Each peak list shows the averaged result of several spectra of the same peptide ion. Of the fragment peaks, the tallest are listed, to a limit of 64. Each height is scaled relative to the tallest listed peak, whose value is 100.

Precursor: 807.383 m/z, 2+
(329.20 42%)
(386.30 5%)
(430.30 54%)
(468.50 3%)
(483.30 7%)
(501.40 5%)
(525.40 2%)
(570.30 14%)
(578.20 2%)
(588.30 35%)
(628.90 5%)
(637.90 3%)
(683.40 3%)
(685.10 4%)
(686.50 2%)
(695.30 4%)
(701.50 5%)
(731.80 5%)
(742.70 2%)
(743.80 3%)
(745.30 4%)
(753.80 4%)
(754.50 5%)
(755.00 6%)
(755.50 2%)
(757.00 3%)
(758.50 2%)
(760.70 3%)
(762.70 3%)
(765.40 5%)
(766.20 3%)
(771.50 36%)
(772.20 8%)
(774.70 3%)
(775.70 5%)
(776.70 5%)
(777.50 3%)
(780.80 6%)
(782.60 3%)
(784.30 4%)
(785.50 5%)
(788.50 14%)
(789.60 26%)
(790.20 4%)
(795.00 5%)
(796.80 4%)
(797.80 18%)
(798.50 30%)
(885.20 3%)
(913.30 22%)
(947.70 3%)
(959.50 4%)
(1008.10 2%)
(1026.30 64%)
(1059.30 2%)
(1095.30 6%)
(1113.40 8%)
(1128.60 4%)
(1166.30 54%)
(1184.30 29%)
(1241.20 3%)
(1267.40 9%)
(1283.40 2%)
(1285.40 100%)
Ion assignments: 329.20: y3 +PGR | 430.30: y4 +T | 501.40: y5 +A | 588.30: y6 +S | 701.50: y7 +L | 685.10: b6 | 913.30: b8 +DL | 1026.30: b9 +L | 1113.40: b10 +S | 1184.30: b11 +A | 1285.40: b12 +T | 483.30: y5-H2O | 570.30: y6-H2O | 683.40: y7-H2O | 1128.60: y11-H2O | 1095.30: b10-H2O | 1267.40: b12-H2O | 798.50: precursor-H2O++
Top candidate: Q[Gln->pyro-Glu]IDQGC[Carbamidomethyl]DLLSATPGR
Confidence: 0.99
Lower-ranked matches: none
Mods: cyclisation to pyroglutamate on Q1 and carbamidomethylation on C6 | Monoisotopic mass: 1612.7515 Da | Explained intensity: 60% | Bond coverage: 6 of 14 | Protein match: ATP-dependent RNA helicase ded1 (ded1, O13370) | Taxon: Schizosaccharomyces pombe | Stretches of unproven order: Q1-C6, D7-L8, P13-R15

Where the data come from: Origin (species): Schizosaccharomyces pombe. Precursors were fragmented using CID. Fragment m/z values are accurate only to about 0.5.